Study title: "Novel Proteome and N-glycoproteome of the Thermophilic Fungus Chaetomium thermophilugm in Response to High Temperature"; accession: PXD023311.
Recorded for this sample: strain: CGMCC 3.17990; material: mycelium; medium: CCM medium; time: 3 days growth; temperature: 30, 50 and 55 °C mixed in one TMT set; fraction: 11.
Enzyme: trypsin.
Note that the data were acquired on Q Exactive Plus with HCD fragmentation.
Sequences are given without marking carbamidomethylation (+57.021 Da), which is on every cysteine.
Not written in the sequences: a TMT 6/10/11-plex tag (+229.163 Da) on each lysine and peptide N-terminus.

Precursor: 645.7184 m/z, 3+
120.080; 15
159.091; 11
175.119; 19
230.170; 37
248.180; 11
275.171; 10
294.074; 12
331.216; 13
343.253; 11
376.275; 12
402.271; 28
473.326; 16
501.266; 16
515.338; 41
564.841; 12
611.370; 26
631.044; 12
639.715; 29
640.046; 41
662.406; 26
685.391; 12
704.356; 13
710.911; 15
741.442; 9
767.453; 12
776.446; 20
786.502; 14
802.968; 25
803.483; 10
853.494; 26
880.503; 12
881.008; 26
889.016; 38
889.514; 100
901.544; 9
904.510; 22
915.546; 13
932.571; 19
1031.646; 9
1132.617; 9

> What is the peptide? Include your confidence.
TAIFNQVEASLKR
Confidence in the match: 99%

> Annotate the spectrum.
Imm-F at 120.08, y1 at 175.12, intact tag at 230.17, b1 at 331.22, y5++ at 402.27, b3 at 515.34, precursor-H2O+++ at 639.72, precursor-NH3+++ at 640.05, b4 at 662.41, y10++ at 710.91, y11++ at 767.45, b5 at 776.45, y5-NH3 at 786.50, y12++ at 802.97, b12++ at 881.01, b6 at 904.51, y6-NH3 at 915.55, y6 at 932.57, y7 at 1031.65, b8 at 1132.62